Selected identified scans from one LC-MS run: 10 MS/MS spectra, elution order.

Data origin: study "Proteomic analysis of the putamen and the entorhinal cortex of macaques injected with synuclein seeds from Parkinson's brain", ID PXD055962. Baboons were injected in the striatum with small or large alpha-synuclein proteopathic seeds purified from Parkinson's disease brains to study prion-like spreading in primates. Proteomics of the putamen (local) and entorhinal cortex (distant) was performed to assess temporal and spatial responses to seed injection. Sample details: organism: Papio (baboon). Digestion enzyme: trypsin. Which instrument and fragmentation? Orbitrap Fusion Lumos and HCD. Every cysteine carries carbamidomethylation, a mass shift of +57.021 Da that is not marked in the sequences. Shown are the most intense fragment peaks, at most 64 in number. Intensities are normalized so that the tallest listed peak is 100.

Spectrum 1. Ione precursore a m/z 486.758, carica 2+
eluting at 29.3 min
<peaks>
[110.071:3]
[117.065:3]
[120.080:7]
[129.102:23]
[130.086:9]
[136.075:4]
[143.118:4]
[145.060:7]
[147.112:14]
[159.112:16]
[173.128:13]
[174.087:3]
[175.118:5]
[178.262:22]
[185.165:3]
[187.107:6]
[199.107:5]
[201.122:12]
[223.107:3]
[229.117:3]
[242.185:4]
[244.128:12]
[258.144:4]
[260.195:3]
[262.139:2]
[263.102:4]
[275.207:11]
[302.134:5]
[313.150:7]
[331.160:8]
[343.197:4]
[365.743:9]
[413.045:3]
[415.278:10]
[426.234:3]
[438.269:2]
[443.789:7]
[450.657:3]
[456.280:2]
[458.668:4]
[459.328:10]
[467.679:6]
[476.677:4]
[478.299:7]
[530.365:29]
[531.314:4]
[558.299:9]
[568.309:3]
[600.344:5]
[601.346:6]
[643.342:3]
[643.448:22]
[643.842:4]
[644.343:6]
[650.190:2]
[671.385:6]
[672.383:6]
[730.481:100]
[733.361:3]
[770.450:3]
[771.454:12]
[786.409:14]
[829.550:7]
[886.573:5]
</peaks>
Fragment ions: 159.112 a2, 786.409 y8, 558.299 y6, 187.107 b2, 671.385 y7, 302.134 b3, 175.118 y1
Best match: SVDLGSPAAR
Confidence: 0.90
Probably co-isolated: SGVSLAALKK (2+), giving 145.060 b2, 147.112 y1, 244.128 b3, 275.207 y2, 331.160 b4, 459.328 y4, 530.365 y5, 643.448 y6, 730.481 y7, 829.550 y8, 886.573 y9

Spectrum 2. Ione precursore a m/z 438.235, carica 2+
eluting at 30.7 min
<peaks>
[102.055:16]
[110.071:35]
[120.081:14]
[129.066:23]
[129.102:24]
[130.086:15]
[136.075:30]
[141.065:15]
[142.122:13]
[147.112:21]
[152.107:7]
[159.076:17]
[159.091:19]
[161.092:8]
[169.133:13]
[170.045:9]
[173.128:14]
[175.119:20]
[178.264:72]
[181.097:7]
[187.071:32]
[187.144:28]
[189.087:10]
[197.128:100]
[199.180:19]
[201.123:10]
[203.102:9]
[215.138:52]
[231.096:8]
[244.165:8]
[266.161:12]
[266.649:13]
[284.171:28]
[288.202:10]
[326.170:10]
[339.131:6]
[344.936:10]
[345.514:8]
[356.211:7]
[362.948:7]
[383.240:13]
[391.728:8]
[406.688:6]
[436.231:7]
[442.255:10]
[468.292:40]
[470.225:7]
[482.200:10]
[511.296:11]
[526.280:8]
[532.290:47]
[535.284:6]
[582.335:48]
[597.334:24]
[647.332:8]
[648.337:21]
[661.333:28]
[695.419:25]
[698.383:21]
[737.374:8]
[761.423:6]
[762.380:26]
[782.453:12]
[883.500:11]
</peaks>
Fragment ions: 197.128 b2-H2O, 215.138 b2, 532.290 y4, 468.292 y4-CH4SO, 661.333 y5, 187.144 a2, 762.380 y6, 597.334 y5-CH4SO, 698.383 y6-CH4SO, 175.119 y1, 102.055 immonium E, 266.649 y4 2+, 326.170 b3-H2O, 288.202 y2
Best match: LTEPM[+15.9949]IR
Confidence: 0.98
Probably co-isolated: EIGETSLAQVHK (3+), giving 147.112 y1, 284.171 y2, 383.240 y3, 511.296 y4, 582.335 y5, 695.419 y6, 782.453 y7, 883.500 y8

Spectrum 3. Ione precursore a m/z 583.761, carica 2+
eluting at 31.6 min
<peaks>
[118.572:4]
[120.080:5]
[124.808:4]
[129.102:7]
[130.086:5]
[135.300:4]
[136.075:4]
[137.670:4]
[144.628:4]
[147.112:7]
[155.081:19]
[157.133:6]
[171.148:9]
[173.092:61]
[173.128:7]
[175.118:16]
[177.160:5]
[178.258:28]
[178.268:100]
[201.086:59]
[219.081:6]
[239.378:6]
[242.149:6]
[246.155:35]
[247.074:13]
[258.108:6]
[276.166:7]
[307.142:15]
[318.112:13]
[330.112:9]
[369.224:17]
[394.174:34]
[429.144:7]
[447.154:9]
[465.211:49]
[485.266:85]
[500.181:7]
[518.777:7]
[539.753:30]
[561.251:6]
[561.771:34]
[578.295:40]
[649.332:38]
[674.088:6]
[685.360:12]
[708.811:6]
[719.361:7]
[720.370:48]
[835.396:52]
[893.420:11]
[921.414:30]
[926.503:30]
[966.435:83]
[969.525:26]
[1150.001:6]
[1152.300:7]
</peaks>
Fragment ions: 966.435 y9, 173.092 a2, 201.086 b2, 835.396 y8, 465.211 y4, 720.370 y7, 578.295 y5, 649.332 y6, 394.174 y3, 307.142 y2, 247.074 int(MD), 318.112 int(MDA), 447.154 b4, 429.144 b4-H2O, 129.102 y1-H2O, 500.181 b5-H2O, 147.112 y1, 258.108 int(DAA), 219.081 int(MD-CO), 130.086 y1-NH3
Best match: AEMDAAIASCK
Confidence: 0.99

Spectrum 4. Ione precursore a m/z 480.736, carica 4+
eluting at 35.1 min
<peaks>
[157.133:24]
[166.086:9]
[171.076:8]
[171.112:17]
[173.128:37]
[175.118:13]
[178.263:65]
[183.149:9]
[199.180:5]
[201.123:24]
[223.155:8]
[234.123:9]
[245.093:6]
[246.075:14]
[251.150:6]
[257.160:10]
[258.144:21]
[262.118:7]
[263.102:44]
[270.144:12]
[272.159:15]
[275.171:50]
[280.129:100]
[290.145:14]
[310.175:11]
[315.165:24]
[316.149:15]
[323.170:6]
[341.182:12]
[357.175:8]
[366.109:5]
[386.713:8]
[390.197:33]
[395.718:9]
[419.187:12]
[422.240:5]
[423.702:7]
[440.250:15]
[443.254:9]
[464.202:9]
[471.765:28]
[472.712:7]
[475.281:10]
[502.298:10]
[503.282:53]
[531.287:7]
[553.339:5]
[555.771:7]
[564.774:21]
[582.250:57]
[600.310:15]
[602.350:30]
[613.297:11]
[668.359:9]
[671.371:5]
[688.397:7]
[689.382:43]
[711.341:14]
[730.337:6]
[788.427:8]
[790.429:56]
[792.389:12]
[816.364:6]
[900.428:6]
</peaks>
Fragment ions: 582.250 y4, 157.133 a2, 564.774 b10 2+, 290.145 y2, 175.118 y1, 419.187 y3, 792.389 y6, 613.297 b11 2+, 555.771 b10-H2O 2+, 900.428 b8
Best match: ALQSPEHHIDPIYEDR
Confidence: 0.90

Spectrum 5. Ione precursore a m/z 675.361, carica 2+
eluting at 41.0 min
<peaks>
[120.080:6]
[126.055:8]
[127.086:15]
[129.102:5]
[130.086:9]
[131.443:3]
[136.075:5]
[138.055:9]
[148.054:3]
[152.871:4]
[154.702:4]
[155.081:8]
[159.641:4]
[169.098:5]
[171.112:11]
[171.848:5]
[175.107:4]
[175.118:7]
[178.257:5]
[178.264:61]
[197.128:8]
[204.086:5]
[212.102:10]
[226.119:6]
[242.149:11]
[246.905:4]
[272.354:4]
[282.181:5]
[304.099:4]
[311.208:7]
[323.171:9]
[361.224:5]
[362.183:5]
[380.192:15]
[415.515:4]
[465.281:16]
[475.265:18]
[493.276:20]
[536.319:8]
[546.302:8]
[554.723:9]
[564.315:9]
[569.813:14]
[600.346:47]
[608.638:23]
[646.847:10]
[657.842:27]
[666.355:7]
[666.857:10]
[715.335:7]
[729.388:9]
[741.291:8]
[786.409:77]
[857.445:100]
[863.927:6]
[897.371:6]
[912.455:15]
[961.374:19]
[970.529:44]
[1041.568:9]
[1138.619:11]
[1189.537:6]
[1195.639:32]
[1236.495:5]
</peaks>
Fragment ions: 857.445 y9, 786.409 y8, 600.346 y6, 970.529 y10, 1195.639 y13, 493.276 b6, 475.265 b6-H2O, 465.281 a6, 380.192 b5, 127.086 a2, 569.813 y12 2+, 242.149 int(LAG), 1138.619 y12, 212.102 b3, 646.847 y14 2+, 666.857 parent-H2O 2+ isotope, 1041.568 y11, 323.171 int(PGPA), 729.388 y7, 564.315 b7, 546.302 b7-H2O, 536.319 a7, 155.081 b2, 175.118 y1, 666.355 parent-H2O 2+, 226.119 int(GPA), 282.181 int(PAL), 362.183 b5-H2O, 169.098 int(PA)
Best match: GPGPALAGEPAGSLR
Confidence: 0.99

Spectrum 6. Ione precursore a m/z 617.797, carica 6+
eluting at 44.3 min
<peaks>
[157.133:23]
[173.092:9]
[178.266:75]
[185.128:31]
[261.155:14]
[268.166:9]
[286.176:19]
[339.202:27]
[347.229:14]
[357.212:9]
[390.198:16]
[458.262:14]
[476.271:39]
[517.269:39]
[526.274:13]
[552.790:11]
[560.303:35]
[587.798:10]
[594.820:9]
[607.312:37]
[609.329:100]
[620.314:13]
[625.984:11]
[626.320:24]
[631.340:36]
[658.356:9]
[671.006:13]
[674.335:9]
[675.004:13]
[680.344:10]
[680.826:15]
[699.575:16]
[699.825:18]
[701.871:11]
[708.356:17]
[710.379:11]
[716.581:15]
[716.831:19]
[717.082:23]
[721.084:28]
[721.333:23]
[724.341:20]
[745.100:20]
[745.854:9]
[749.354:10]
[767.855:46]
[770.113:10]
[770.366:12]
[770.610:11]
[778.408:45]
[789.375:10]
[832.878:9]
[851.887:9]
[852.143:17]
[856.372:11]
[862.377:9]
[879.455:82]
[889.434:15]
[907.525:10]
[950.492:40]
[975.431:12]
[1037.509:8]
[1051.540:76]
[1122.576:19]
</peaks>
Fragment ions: 767.855 y14 2+, 476.271 y4, 607.312 y5, 626.320 b17 3+ isotope, 724.341 y13 2+, 708.356 y6, 680.826 y12 2+, 458.262 y4-H2O, 347.229 y3, 701.871 b13 2+, 625.984 b17 3+, 680.344 b18 3+, 587.798 y10 2+, 862.377 y23 3+, 594.820 b11 2+, 1037.509 y9
Best match: VAKPDLVHQEAVDKEESYESSGEHESLTMESLK
Confidence: 0.90
Probably co-isolated: LATATFAGIENK (2+), giving 185.128 b2, 261.155 y2, 286.176 b3, 357.212 b4, 390.198 y3, 560.303 y5, 631.340 y6, 778.408 y7, 879.455 y8, 950.492 y9, 1051.540 y10, 1122.576 y11

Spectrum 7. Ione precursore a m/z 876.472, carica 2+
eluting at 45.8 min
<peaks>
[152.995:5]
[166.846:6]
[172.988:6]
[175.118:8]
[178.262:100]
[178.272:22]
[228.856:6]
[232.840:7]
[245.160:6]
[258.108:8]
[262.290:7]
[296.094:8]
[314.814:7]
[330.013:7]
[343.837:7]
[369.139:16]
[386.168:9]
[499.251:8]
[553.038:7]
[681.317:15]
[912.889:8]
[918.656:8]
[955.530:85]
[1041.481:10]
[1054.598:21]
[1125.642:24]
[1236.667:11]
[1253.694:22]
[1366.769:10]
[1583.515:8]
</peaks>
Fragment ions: 955.530 y9, 1125.642 y11, 1253.694 y12, 1054.598 y10, 369.139 b3-NH3, 681.317 b6-NH3, 1236.667 y12-NH3, 1366.769 y13, 386.168 b3, 499.251 b4, 258.108 b2, 175.118 y1
Best match: QEQIQAVPLANSQAVR
Confidence: 0.90

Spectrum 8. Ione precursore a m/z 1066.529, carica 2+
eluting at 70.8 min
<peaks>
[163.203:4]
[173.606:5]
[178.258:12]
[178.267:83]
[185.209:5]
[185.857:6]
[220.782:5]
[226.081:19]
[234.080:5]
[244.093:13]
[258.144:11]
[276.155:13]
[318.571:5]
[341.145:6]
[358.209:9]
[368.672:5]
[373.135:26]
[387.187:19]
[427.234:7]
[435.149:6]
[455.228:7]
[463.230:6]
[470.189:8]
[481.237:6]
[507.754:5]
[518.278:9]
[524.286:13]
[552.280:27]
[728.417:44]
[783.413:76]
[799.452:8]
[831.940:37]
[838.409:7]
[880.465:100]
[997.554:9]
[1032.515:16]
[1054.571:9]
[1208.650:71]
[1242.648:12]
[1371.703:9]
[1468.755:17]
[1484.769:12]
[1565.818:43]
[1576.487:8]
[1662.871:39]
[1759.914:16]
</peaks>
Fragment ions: 880.465 y17 2+, 783.413 y15 2+, 1208.650 y12, 728.417 y6, 1565.818 y15, 1662.871 y16, 831.940 y16 2+, 552.280 int(PPPPY), 373.135 b3, 226.081 b2-H2O, 387.187 y3-H2O, 1468.755 y14, 1759.914 y17, 244.093 b2, 276.155 y2, 258.144 y2-H2O, 997.554 y9, 1371.703 y13, 1054.571 y10, 518.278 y4, 470.189 b4, 799.452 y7, 455.228 int(PPPY), 341.145 int(NEP), 481.237 int(PGGPTA)
Best match: [+42.0106]-SNEPPPPYPGGPTAPLLEEK
Confidence: 0.99

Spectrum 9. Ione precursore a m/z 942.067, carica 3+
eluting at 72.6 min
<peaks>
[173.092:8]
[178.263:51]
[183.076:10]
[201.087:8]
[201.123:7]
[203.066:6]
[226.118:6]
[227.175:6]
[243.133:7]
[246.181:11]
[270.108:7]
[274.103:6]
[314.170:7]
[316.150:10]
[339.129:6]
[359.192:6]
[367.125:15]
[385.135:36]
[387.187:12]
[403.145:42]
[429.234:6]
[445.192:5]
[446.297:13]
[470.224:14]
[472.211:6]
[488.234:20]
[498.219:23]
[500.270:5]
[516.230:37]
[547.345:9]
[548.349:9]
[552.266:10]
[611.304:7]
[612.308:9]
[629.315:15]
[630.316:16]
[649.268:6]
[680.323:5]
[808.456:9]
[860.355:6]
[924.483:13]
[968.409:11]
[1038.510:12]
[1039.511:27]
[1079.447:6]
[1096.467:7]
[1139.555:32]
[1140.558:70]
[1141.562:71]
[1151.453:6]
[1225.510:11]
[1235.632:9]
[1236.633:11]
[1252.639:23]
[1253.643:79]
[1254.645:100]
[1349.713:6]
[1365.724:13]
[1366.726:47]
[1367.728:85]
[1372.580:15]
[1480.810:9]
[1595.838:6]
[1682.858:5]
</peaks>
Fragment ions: 1372.580 y10, 387.187 y3-H2O, 968.409 y7, 552.266 y4, 1096.467 y8, 1079.447 y8-NH3, 680.323 y5
Best match: TTPQYMENMEQVFEQCQQFEEK
Confidence: 0.90
Probably co-isolated: EASDIILTDDNFTSIVK (2+), giving 201.087 b2, 246.181 y2, 403.145 b4, 446.297 y4, 516.230 b5, 547.345 y5, 629.315 b6, 808.456 y7, 1038.510 y9, 1139.555 y10, 1252.639 y11, 1365.724 y12

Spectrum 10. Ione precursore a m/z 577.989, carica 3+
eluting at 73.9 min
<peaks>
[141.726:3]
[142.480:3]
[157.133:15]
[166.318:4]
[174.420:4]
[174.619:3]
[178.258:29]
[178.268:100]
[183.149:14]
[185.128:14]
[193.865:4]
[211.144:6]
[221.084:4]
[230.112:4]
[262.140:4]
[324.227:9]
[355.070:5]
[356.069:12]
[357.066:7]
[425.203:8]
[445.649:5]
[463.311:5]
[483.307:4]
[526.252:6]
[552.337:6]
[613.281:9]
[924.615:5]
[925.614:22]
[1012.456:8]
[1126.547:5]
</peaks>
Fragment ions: 157.133 a2, 185.128 b2, 613.281 y5, 425.203 y3, 1012.456 y9, 526.252 y4, 262.140 y2
Best match: AIVPILLDANVSTYDK
Confidence: 0.90